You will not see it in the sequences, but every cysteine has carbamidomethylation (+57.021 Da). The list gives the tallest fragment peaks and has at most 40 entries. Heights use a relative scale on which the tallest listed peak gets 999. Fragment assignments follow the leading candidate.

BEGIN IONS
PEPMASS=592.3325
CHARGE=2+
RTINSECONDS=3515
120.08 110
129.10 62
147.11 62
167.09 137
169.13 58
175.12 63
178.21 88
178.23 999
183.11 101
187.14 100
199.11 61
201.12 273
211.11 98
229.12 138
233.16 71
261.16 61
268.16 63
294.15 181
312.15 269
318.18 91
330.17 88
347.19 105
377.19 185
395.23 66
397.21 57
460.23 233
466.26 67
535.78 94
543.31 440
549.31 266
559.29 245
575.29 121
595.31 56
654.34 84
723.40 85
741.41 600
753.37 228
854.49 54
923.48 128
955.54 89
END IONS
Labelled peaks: {"129.10": "y(1)-H2O", "147.11": "y(1)", "201.12": "a(2)", "211.11": "b(2)-H2O", "229.12": "b(2)", "268.16": "internal PVA", "312.15": "b(3)-H2O", "330.17": "b(3)", "347.19": "y(3)", "395.23": "internal PTPV", "397.21": "internal PVAE", "466.26": "internal PTPVA", "543.31": "y(5)", "595.31": "internal PTPVAE", "723.40": "y(7)-H2O", "741.41": "y(7)", "854.49": "y(8)", "955.54": "y(9)"}
Ranking: {"EVTIPTPVAEK": 0.99}
Modifications: none
Matched intensity: 42%
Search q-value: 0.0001
Measured neutral mass: 1182.650 Da
Residues the ladder does not order: E1-V2, P5-T6, P7-V8, A9-E10

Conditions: Taxon: Arabidopsis thaliana. Sample conditions: strain: Col-0; method: IP-MS, 140 min gradient, Orbitrap. Cleaved with trypsin. Fragmented by HCD.